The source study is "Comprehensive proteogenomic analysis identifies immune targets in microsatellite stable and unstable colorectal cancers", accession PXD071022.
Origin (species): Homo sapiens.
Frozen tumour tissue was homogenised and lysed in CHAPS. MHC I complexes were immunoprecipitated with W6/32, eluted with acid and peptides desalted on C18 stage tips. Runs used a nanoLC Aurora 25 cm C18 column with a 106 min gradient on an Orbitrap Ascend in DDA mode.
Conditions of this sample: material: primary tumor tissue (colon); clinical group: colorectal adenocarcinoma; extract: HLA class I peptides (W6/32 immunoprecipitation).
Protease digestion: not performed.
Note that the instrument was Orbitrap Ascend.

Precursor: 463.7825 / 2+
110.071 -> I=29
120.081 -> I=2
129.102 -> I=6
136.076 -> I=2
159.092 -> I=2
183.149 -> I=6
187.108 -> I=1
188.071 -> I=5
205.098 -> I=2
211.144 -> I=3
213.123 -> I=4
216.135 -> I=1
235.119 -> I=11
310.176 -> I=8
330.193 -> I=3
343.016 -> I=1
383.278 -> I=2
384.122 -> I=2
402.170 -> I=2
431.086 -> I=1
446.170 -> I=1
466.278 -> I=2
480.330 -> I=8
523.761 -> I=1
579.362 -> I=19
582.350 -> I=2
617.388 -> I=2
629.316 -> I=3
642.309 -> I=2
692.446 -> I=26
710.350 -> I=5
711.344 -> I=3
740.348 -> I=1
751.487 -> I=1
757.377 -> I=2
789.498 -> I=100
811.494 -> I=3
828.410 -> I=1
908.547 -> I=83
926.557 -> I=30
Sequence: HPLLRPPP
Confidence: 0.99
Monoisotopic mass: 925.5498 Da; Mass error: +0.7 ppm; Share of listed intensity explained: 66%; Cleavages seen: 7 of 7; Precursor neutral mass: 925.550 Da; Stretches of unproven order: none
Fragment matches: 110.071 imm H | 183.149 int(PL-CO) | 211.144 int(PL) | 213.123 y(2) | 235.119 b(2) | 310.176 y(3) | 330.193 b(3)-H2O | 383.278 int(LLR) | 466.278 y(4) | 480.330 int(PLLR) | 579.362 y(5) | 617.388 b(5) | 692.446 y(6) | 789.498 y(7) | 811.494 b(7) | 926.557 prec